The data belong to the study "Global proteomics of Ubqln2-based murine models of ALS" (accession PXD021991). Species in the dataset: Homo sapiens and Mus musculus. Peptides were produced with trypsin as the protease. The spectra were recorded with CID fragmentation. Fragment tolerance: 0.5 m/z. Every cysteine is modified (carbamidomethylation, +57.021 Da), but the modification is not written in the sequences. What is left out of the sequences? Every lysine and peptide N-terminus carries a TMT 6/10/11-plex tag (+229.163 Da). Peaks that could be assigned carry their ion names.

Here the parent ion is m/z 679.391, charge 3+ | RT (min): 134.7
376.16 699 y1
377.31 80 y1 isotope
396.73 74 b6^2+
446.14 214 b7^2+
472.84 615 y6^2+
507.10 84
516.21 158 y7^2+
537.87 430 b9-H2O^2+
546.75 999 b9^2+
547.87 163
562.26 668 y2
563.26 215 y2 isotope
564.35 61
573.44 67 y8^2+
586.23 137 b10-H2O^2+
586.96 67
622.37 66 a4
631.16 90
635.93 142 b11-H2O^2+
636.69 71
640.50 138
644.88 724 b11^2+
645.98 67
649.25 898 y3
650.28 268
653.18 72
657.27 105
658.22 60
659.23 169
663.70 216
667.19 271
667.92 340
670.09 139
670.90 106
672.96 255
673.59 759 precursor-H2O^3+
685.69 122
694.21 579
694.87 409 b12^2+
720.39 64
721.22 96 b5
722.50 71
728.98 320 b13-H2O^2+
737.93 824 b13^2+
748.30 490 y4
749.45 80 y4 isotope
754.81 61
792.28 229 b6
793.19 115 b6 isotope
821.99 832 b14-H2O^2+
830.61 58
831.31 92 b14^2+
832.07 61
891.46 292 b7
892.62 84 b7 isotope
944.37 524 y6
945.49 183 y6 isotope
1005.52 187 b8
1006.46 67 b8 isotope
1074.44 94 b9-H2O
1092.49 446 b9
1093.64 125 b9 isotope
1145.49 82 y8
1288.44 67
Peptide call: VYGTAAVNSPVVSWK
ID confidence: 0.99
Modifications: only the fixed ones; Matched intensity: 77%; Backbone bonds with an ion: 9 of 14; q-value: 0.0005; Neutral mass: 2035.151 Da; Order taken from the database: V1-A5, P10-V11